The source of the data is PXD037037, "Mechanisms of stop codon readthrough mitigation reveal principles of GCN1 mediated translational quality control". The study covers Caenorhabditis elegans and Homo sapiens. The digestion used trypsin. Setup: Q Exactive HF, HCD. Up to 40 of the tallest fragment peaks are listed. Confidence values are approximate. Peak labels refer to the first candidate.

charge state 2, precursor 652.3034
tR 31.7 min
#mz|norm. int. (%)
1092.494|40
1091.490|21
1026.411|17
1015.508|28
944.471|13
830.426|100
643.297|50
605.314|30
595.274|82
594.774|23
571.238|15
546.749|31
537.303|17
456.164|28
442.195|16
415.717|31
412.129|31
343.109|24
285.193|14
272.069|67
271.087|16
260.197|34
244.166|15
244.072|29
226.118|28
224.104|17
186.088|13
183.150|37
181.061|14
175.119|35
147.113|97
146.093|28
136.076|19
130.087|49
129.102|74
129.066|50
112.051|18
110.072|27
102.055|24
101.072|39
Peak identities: 147.113 is y1 +K | 260.197 is y2 +L | 605.314 is y5 +TDE | 830.426 is y7 +PQ | 415.717 is y7++ | 944.471 is y8 +N | 1015.508 is y9 +A | 129.102 is y1-H2O | 130.087 is y1-NH3 | 271.087 is b2-H2O | 272.069 is b2-NH3 | 343.109 is b3-NH3 | 456.164 is b4-H2O | 101.072 is a1 | 643.297 is p-H2O++ | 186.088 is int. AN | 226.118 is int. PQ | 442.195 is int. PQTD | 571.238 is int. PQTDE | 102.055 is imm E
Possible identities: {"QC(+57.02)ANPQTDELK": "99%"}
Modified residues: carbamidomethylation on C2 | Mass error: +3.7 ppm | Explained intensity: 58% | Bond coverage: 6 of 10 | Taxon: Caenorhabditis elegans | Measured neutral mass: 1302.592 Da | Residues whose order the peaks leave open: Q1-C2, P5-Q6, T7-E9